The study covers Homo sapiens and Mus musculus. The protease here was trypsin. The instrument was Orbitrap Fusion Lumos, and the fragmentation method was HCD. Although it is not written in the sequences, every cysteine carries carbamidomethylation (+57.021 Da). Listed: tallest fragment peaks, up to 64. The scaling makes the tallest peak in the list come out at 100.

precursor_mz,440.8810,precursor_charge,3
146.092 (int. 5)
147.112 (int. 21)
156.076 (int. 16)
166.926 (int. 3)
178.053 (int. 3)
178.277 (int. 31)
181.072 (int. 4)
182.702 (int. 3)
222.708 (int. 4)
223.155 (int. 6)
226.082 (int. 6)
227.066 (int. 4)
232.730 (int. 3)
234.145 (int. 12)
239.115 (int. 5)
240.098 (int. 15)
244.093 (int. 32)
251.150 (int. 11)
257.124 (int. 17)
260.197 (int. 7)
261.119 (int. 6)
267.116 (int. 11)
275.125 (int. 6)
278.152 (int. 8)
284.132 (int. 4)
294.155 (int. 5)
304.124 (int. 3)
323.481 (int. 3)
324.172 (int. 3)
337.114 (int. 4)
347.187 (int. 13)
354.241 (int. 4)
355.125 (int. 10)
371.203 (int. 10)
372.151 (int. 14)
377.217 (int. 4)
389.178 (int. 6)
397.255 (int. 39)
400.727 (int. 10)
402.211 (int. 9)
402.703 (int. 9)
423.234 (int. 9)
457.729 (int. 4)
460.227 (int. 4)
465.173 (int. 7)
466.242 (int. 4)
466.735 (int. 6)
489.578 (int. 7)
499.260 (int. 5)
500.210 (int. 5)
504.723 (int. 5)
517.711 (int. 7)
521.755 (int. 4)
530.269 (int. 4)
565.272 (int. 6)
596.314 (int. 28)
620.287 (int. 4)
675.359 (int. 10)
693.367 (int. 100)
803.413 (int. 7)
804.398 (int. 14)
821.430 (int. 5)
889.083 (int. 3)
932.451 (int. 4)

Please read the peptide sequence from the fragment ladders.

The 3+ precursor at m/z 440.8810 corresponds to a neutral mass of 1319.621 Da.

y ions read from the C-terminal end; the starting point is water plus a proton (19.018):
y1 147.112: +128.094 = K
y2 234.145: +87.033 = S
y3 371.203: +137.058 = H
y4 499.260: +128.057 = Q
y5 596.314: +97.054 = P
y6 693.367: +97.053 = P
y7 821.430: +128.063 = Q
Subtracting the last y ion from MH+: 499.20 = unidentified residues

The b-ion series, read from the N-terminus, with a start of 1.007 (one proton):
b(n) 244.093: +243.086 = a gap that may be D + Q, or E + N, or G + W (this step gives no order)
b(n) 372.151: +128.058 = Q
b(n) 500.210: +128.059 = Q

Reading, N- to C-terminus: {243.086}QQQPPQHSK (unresolved stretches are given as masses).

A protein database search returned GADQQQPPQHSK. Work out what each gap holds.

The gap of 243.086 is GAD, calculated 243.086.
Its calculated mass is 1319.622 Da, and the precursor gives 1319.621.

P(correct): 0.99
Fragment ions: 147.112 (y1); 234.145 (y2); 371.203 (y3); 499.260 (y4); 596.314 (y5); 693.367 (y6); 347.187 (y6^2); 821.430 (y7); 244.093 (b3); 372.151 (b4); 500.210 (b5); 675.359 (y6-H2O); 803.413 (y7-H2O); 804.398 (y7-NH3); 402.211 (y7-H2O^2); 402.703 (y7-NH3^2); 932.451 (y8-NH3); 466.242 (y8-H2O^2); 466.735 (y8-NH3^2); 530.269 (y9-H2O^2); 226.082 (b3-H2O); 355.125 (b4-NH3); 257.124 (internal QQ); 460.227 (internal PPQH)